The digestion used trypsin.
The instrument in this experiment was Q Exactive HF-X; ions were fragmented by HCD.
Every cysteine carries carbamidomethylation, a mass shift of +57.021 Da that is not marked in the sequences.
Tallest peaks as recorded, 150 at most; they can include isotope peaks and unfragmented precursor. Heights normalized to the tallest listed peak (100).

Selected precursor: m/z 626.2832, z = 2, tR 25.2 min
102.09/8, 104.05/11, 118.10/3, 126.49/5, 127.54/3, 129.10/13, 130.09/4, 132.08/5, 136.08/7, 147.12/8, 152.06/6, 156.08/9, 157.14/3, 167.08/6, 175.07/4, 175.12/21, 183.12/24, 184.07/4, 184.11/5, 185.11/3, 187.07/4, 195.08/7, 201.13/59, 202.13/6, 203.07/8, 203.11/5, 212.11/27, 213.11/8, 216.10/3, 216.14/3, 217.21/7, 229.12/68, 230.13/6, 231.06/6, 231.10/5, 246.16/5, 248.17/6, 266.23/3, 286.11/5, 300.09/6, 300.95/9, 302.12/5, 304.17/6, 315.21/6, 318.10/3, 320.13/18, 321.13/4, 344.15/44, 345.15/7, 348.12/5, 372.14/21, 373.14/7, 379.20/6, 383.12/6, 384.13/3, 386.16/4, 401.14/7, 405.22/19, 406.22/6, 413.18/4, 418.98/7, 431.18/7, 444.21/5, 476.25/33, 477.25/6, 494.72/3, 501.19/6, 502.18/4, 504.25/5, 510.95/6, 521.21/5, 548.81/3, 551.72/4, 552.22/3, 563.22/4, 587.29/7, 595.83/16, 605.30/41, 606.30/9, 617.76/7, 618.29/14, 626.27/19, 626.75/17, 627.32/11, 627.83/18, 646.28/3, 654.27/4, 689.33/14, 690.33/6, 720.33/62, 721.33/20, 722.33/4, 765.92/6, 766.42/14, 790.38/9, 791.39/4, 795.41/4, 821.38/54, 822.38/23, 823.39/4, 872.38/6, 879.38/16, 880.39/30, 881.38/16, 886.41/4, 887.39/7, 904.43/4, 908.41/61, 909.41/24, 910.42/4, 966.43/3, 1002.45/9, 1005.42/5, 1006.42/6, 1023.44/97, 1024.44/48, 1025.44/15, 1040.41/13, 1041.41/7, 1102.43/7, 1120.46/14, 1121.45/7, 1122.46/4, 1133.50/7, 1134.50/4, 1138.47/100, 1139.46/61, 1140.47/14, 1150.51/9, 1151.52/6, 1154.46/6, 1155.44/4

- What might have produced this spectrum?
  IDDSTDEATER
ID confidence: very likely

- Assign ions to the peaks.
  1138.47 [y10]; 1023.44 [y9]; 229.12 [b2]; 720.33 [y6]; 908.41 [y8]; 1139.46 [y10 iso1]; 201.13 [a2]; 821.38 [y7]; 1024.44 [y9 iso1]; 344.15 [b3]; 605.30 [y5]; 476.25 [y4]; 909.41 [y8 iso1]; 822.38 [y7 iso1]; 175.12 [y1]; 721.33 [y6 iso1]; 405.22 [y3]; 1025.44 [y9 iso2]; 1120.46 [y10-H2O]; 1140.47 [y10 iso2]; 606.30 [y5 iso1]; 203.07 [internal DS]; 617.76 [prec-NH3^2+]; 345.15 [b3 iso1]; 431.18 [b4]; 587.29 [y5-H2O]; 406.22 [y3 iso1]; 202.13 [a2 iso1]; 304.17 [y2]; 230.13 [b2 iso1]; 1006.42 [y9-NH3]; 300.09 [internal DDS-H2O]; 231.06 [internal DD]; 477.25 [y4 iso1]; 1005.42 [y9-H2O]; 203.11 [internal TE-CO]; 231.10 [internal TE]; 413.18 [b4-H2O]; 910.42 [y8 iso2]; 175.07 [internal DS-CO]; 318.10 [internal DDS]

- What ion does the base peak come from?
  The ion at m/z 1138.47 is y10, corresponding to the last 10 residues (DDSTDEATER), charge 1+.

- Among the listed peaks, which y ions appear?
  y1, y2, y3, y4, y5, y6, y7, y8, y9 and y10.

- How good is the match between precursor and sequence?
  That is an error of +20.4 ppm, since the calculated m/z is 626.2704.

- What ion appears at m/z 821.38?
  The ion y7 gives the peak at m/z 821.38; it corresponds to the last 7 residues (TDEATER), charge 1+.